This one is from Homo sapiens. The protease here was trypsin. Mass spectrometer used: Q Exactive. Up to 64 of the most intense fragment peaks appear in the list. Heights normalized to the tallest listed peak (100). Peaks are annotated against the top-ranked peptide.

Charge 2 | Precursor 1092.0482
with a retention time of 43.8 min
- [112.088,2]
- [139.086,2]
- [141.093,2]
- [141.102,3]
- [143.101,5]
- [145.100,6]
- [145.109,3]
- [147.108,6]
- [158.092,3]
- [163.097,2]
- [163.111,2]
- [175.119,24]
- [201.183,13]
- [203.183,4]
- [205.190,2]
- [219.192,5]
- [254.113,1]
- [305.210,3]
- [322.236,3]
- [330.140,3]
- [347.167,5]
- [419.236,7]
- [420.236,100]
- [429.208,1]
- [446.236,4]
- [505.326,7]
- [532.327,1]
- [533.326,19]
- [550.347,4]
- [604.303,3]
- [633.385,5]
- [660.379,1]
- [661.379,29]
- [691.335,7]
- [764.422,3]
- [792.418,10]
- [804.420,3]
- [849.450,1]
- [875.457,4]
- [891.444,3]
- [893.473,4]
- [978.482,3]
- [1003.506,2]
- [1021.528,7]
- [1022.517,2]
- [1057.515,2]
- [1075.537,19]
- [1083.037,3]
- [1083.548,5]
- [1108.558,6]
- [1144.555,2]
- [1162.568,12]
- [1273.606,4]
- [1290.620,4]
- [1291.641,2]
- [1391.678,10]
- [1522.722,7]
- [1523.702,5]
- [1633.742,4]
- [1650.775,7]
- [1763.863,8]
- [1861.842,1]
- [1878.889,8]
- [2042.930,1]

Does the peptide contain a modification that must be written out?
Yes, list an iTRAQ 8-plex tag on the N-terminus.

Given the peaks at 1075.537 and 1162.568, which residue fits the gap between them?
The step is 87.031; serine (S) has residue mass 87.032 and matches it.

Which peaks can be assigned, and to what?
y1 (175.119), y3 (347.167), y4 (446.236), y6 (604.303), y7 (691.335), y8 (804.420), y9 (891.444), y10 (978.482), y11 (1075.537), y12 (1162.568), y13 (1290.620), y14 (1391.678), y15 (1522.722), y16 (1650.775), y17 (1763.863), b1 (420.236), b2 (533.326), b3 (661.379), b4 (792.418), b5 (893.473), b6 (1021.528), b7 (1108.558), y1-NH3 (158.092), y3-NH3 (330.140), y4-NH3 (429.208), y11-H2O (1057.515), y12-H2O (1144.555), y13-NH3 (1273.606), y16-NH3 (1633.742), b5-H2O (875.457), b6-H2O (1003.506), a2 (505.326), a3 (633.385), a4 (764.422), precursor-H2O²⁺ (1083.037), precursor-NH3²⁺ (1083.548), imm R-NH3 (112.088), whole tag (305.210)

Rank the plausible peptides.
1) [iTRAQ8plex]-DIQMTQSPSSLSASVGDR | 0.99